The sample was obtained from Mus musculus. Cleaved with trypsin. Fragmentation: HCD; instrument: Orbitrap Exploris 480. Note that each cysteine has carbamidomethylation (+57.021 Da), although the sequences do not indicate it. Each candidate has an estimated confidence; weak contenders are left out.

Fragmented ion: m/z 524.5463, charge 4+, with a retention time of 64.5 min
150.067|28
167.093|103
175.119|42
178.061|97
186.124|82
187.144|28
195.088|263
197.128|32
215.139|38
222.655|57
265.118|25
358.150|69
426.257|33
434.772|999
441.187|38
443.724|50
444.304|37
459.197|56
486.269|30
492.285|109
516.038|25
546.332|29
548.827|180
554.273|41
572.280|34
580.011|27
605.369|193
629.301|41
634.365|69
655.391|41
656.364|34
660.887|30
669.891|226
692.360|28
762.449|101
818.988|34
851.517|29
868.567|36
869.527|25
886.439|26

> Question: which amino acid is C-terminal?
Arginine, i.e. R.

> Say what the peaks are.
167.093 a2 | 175.119 y1 | 186.124 int(GK) | 187.144 int(TI-CO) | 195.088 b2 | 197.128 int(PV) | 215.139 int(TI) | 222.655 y3²⁺ | 265.118 int(YT) | 358.150 b3 | 426.257 y7-NH3²⁺ | 434.772 y7²⁺ | 441.187 b4-H2O | 443.724 b8²⁺ | 444.304 y3 | 459.197 b4 | 492.285 y8²⁺ | 546.332 y14³⁺ | 548.827 y9²⁺ | 554.273 b5-H2O | 572.280 b5 | 580.011 y15³⁺ | 605.369 y10²⁺ | 629.301 b6 | 634.365 y16³⁺ | 655.391 y5-NH3 | 660.887 y11-H2O²⁺ | 669.891 y11²⁺ | 762.449 y13²⁺ | 818.988 y14²⁺ | 851.517 y7-NH3 | 886.439 b8

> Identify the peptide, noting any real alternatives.
GHYTIGKEIIDPVLDRIR [high, 99%]

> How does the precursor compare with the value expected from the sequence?
-1.2 ppm, based on a calculated m/z of 524.5469.

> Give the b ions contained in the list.
b2, b3, b4, b5, b6 and b8.